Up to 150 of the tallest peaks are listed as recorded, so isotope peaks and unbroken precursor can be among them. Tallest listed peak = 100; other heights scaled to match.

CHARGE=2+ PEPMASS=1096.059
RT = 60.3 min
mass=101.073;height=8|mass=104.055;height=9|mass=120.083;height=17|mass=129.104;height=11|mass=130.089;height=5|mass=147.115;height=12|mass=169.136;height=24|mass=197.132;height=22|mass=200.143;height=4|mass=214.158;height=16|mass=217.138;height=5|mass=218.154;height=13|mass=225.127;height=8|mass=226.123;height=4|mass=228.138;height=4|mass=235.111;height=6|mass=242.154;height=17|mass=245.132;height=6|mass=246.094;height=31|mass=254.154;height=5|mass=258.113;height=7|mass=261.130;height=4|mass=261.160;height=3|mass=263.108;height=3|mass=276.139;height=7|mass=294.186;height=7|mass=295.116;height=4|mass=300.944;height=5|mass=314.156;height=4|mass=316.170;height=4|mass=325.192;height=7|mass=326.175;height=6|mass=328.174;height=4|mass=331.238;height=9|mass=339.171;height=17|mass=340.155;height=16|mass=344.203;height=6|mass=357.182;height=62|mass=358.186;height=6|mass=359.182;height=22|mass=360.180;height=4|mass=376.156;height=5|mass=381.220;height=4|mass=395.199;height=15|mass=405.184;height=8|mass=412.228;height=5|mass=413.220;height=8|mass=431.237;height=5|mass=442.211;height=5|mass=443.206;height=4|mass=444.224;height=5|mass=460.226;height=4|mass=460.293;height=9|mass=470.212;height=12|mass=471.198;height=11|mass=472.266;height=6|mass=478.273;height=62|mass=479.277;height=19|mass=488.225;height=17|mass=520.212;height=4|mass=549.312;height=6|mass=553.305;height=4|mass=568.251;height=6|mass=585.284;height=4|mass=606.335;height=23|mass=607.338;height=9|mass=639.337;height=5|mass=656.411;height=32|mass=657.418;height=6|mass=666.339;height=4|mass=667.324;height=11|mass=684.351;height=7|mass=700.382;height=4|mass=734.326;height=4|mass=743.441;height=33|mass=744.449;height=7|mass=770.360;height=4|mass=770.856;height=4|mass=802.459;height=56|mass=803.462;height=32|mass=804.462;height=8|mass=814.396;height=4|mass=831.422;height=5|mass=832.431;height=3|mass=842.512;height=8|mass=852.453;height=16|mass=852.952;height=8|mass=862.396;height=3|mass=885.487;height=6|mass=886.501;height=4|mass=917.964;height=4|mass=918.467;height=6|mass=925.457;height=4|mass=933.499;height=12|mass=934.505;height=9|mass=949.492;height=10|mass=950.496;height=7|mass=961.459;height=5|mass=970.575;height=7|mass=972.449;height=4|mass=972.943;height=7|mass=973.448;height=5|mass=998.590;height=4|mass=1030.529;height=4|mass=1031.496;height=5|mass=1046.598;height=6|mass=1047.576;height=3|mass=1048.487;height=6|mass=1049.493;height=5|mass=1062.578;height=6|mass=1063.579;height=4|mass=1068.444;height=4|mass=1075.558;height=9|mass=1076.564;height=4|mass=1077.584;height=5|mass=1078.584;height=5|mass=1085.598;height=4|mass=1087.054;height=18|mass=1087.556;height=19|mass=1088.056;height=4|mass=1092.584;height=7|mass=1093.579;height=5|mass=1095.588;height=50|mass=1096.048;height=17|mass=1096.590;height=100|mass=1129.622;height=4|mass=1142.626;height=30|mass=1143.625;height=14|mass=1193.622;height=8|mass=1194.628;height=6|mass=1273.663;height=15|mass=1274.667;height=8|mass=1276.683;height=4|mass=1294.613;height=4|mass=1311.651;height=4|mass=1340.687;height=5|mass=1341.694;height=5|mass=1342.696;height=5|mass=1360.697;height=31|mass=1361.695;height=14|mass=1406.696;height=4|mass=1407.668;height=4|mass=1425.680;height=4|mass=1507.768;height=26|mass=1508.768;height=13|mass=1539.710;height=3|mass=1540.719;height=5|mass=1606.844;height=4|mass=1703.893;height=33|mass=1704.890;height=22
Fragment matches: 357.18 [b3], 743.44 [y7], 1703.89 [y16], 656.41 [y6], 1360.70 [y13], 1142.63 [y11], 1507.77 [y14], 169.14 [PV-CO internal], 197.13 [PV internal], 1704.89 [y16 13C], 1087.56 [precursor-H2O++ 13C], 1087.05 [precursor-H2O++], 120.08 [F immonium], 339.17 [b3-H2O], 242.15 [b2], 488.23 [b4], 340.16 [b3-NH3], 852.45 [y16++], 214.16 [a2], 1273.66 [y12], 1143.63 [y11 13C], 1361.70 [y13 13C], 218.15 [y2], 1508.77 [y14 13C], 147.12 [y1], 470.21 [b4-H2O], 471.20 [b4-NH3], 129.10 [y1-H2O], 667.32 [b6-NH3], 331.24 [y3], 104.06 [M immonium], 842.51 [y8], 852.95 [y16++ 13C], 101.07 [a1], 225.13 [b2-NH3], 1274.67 [y12 13C], 970.58 [y9], 744.45 [y7 13C], 684.35 [b6], 326.18 [PVE internal], 344.20 [PVF internal], 568.25 [b5-NH3], 235.11 [FS internal], 657.42 [y6 13C], 358.19 [b3 13C], 918.47 [y17++ 13C], 130.09 [y1-NH3], 412.23 [QVSP internal], 431.24 [PVFS internal], 1031.50 [b9-H2O], 831.42 [b7], 460.23 [a4], 1085.60 [y10], 1606.84 [y15], 200.14 [y2-H2O], 443.21 [DMPV internal], 228.14 [QV internal], 1088.06 [precursor-H2O++ 13C2], 666.34 [b6-H2O], 917.96 [y17++], 328.17 [MPV internal], 814.40 [b7-NH3], 585.28 [b5], 832.43 [b7 13C]
Assignment: QLDMPVFSMGDQVSPVEIAK - confident, 99%
Formula: C96H155N23O31S2
Monoisotopic mass: 2190.0701 Da
Matched intensity: 49%
Organism: Brochothrix thermosphacta
Order taken from the database: Q1-L2, P15-E17

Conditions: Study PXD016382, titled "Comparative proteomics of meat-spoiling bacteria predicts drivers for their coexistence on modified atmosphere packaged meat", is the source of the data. Sample details: material: bacterial cells; medium: meat simulation medium; time: exponential growth phase. The enzyme used for digestion was trypsin. For these measurements the instrument was Q Exactive HF-X and fragmentation was done by HCD.